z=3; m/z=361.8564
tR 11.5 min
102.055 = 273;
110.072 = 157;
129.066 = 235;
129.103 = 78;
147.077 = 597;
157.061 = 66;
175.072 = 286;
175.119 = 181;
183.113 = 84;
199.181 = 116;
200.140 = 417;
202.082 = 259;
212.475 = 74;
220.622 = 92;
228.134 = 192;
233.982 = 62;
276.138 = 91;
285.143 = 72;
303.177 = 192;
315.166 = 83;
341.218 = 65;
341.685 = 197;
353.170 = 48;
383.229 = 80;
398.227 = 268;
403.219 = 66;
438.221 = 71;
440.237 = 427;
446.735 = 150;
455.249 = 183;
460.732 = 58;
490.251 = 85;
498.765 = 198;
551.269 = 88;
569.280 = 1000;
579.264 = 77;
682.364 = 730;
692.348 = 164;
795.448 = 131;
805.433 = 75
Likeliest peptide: SSNLIQ[Deamidated]HQR, probability 55%; alternatively SSNLLQ[Deamidated]HQR, probability 25%; alternatively SSNLIEHQR, probability 20%
Ions assigned, taking the likeliest candidate:
110.072,immonium H
147.077,a2
157.061,b2-18
175.072,b2
175.119,y1
200.140,int. NL-28
202.082,int. SN
220.622,y3^2
228.134,int. NL
285.143,y4^2
303.177,y2
315.166,int. SNL
341.218,int. NLI
341.685,y5^2
398.227,y6^2
440.237,y3
446.735,y7-17^2
455.249,y7^2
490.251,y8-17^2
498.765,y8^2
551.269,y4-18
569.280,y4
682.364,y5
795.448,y6

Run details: The sample originates from Homo sapiens. Sample details: strain: U2OS; material: cells; method: Q Exactive HF; fraction: F2. MS/MS fragmentation: HCD.